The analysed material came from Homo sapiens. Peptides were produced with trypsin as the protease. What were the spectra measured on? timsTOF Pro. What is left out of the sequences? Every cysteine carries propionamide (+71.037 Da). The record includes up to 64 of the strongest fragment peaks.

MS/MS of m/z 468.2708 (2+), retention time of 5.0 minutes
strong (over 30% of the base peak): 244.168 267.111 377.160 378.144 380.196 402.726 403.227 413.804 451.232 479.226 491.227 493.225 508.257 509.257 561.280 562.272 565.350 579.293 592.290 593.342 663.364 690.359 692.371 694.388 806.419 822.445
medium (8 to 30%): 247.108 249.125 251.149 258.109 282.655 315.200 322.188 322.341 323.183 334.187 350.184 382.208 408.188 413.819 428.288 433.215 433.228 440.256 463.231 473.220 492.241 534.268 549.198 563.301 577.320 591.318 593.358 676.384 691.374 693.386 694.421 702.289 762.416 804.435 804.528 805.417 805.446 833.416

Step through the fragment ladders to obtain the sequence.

Precursor: m/z 468.2708; charge: 2+; neutral mass: 934.527 Da.

Starting from water plus a proton (19.018), the y series reads from the C-terminus:
y2 244.168: +225.150 = perhaps K + P (order unknown)
y3 315.200: +71.032 = A
y4 428.288: +113.088 = L/I
y5 565.350: +137.062 = H
y6 694.388: +129.038 = E
y7 822.445: +128.057 = Q
Difference between MH+ and the last y ion: 113.09 = L/I

For the b series, read from the N-terminus and start from a proton (1.007):
b? 508.257: +507.250 = unidentified residues
b? 692.371: +184.114 = perhaps A + L/I (order unknown)
Spacing between the final b ion and MH+ minus water: 225.15 = perhaps K + P (order unknown)

From these steps alone: LQEHLA{225.150}. Any L could be I.

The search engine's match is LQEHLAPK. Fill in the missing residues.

PK accounts for the 225.150 gap (calc. 225.148).
Its calculated mass is 934.524 Da, and the precursor gives 934.527.

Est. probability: 0.99
Matched peaks: 244.168 [y_2], 315.200 [y_3], 428.288 [y_4], 565.350 [y_5], 694.388 [y_6], 822.445 [y_7], 508.257 [b_4], 692.371 [b_6], 676.384 [y_6-H2O], 804.435 [y_7-H2O], 805.417 [y_7-NH3], 402.726 [y_7-H2O++], 491.227 [b_4-NH3], 322.188 [internal HLA], 380.196 [internal EHL], 451.232 [internal EHLA]